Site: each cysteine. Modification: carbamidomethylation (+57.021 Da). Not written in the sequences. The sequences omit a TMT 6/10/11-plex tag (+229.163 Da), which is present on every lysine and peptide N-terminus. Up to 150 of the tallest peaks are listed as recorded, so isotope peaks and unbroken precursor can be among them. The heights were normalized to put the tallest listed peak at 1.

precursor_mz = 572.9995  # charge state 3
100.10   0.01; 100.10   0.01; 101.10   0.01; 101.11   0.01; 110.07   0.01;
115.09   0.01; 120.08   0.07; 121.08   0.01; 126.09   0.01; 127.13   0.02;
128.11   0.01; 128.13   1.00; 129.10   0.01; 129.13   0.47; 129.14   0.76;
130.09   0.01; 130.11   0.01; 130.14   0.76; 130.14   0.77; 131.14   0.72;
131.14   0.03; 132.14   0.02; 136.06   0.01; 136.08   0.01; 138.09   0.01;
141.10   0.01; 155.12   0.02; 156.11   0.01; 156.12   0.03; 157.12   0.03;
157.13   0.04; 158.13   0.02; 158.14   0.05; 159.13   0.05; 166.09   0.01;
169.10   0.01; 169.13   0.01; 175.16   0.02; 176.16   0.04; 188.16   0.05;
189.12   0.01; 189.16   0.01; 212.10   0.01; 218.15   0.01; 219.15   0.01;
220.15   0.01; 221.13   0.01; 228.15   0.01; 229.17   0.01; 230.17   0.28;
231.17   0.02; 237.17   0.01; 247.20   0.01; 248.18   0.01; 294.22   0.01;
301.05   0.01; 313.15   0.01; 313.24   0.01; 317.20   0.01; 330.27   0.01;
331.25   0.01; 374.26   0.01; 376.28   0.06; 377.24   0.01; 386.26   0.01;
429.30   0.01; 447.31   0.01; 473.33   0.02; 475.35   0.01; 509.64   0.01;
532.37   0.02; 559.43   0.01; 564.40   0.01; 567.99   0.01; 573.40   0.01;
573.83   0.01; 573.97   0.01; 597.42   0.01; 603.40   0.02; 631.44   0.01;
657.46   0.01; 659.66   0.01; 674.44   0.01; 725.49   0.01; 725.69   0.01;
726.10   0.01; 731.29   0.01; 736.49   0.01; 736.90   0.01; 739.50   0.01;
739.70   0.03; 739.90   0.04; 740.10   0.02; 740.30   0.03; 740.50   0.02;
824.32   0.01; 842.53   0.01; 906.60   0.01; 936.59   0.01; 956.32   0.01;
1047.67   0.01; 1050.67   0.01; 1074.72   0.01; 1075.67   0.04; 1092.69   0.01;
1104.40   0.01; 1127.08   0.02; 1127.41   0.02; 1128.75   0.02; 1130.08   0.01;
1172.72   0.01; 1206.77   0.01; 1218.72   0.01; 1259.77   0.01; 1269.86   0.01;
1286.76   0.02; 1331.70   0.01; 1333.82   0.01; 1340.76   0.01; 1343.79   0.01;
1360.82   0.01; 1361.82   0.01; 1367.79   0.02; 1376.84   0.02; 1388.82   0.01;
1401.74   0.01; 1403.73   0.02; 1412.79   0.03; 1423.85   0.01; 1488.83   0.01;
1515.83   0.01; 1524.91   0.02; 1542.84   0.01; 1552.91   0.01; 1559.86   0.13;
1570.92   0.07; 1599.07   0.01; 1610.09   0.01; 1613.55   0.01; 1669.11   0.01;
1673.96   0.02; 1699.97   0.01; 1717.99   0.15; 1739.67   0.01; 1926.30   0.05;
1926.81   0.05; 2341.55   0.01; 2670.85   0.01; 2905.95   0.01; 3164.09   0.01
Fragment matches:
m/z 166.09: y1 +F
m/z 313.15: y2 +F
m/z 1340.76: y9
m/z 377.24: b1 +F
m/z 936.59: b4 +TTK
m/z 1092.69: b5 +R
m/z 1075.67: b5-NH3
m/z 1172.72: b6-NH3
m/z 1286.76: b7-NH3
m/z 120.08: imm. F
m/z 230.17: whole tag
m/z 127.13: reporter ion
m/z 128.13: reporter ion
m/z 129.13: reporter ion
m/z 129.14: reporter ion
m/z 130.14: reporter ion
m/z 130.14: reporter ion
m/z 131.14: reporter ion
m/z 131.14: reporter ion
m/z 121.08: imm. F isotope
m/z 132.14: reporter ion isotope
m/z 231.17: whole tag isotope
Leading candidate: FTTKRPNTFF
How sure: very likely, 90%
Modifications: only the fixed ones
Calculated mass: 1715.9765 Da
Intensity explained: 73%
Backbone bonds with an ion: 5 of 9
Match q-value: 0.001
From protein: Large ribosomal subunit protein eL20 (RPL18A, Q02543)
Protein positions: 167-176
Measured neutral mass: 1715.977 Da

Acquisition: Origin (species): Homo sapiens. Recorded for this sample: strain: SPC2 induced pluripotent stem cell line; material: iPSC-derived alveolar epithelial type 2 cells; time: day 113 of differentiation; medium: CK+DCI medium, 3D Matrigel alveolospheres. Protease for the digest: trypsin. Run on Q Exactive HF-X. These are deconvoluted peaks, so an ion of higher charge, the precursor included, can appear at its 1+ m/z.